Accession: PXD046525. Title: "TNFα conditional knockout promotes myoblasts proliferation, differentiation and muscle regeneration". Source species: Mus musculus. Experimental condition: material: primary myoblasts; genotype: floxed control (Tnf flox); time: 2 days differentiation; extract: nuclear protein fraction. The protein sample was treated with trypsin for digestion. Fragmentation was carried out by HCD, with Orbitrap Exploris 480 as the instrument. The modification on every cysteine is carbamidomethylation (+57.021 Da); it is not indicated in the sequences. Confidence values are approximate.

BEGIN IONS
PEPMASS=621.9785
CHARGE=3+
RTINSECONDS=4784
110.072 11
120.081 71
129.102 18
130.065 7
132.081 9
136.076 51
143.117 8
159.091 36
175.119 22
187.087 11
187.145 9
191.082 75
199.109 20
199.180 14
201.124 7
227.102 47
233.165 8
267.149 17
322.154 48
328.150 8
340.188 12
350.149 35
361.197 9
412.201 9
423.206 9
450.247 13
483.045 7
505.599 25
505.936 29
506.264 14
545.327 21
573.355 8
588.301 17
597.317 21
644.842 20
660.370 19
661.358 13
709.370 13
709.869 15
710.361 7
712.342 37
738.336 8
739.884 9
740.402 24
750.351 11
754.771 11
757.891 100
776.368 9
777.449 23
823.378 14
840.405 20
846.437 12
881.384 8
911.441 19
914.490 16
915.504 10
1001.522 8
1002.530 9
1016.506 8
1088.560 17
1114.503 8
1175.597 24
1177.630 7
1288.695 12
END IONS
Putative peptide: YWPEISSSHGFLVWR, 0.99
Mods: none; Chemical formula: C90H122N22O22; Precursor error: +1.8 ppm; Share of listed intensity explained: 58%; Backbone bonds with an ion: 11 of 14; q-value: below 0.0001; Source protein: E3 ubiquitin-protein ligase UHRF2 (Uhrf2, Q7TMI3); Order taken from the database: Y1-W2, G10-F11, L12-V13
Labelled peaks: 110.072 (Imm-H) | 120.081 (Imm-F) | 136.076 (Imm-Y) | 159.091 (Imm-W) | 175.119 (y1) | 199.109 (internal PE-CO) | 201.124 (internal IS) | 227.102 (internal PE) | 322.154 (a2) | 340.188 (internal PEI) | 350.149 (b2) | 361.197 (y2) | 505.599 (y13^3) | 505.936 (y13^3 isotope) | 573.355 (y4) | 588.301 (y10^2) | 644.842 (y11^2) | 709.370 (y12^2) | 709.869 (y12^2 isotope) | 757.891 (y13^2) | 776.368 (b6) | 777.449 (y6) | 914.490 (y7) | 1001.522 (y8) | 1002.530 (y8 isotope) | 1088.560 (y9) | 1175.597 (y10) | 1288.695 (y11)
Probably mixed in: FFQPTEMAAQDFFQR, charge 3, m/z 621.62; its peaks: 450.247 (y3) | 597.317 (y4) | 712.342 (y5) | 750.351 (b6) | 840.405 (y6) | 881.384 (b7) | 911.441 (y7)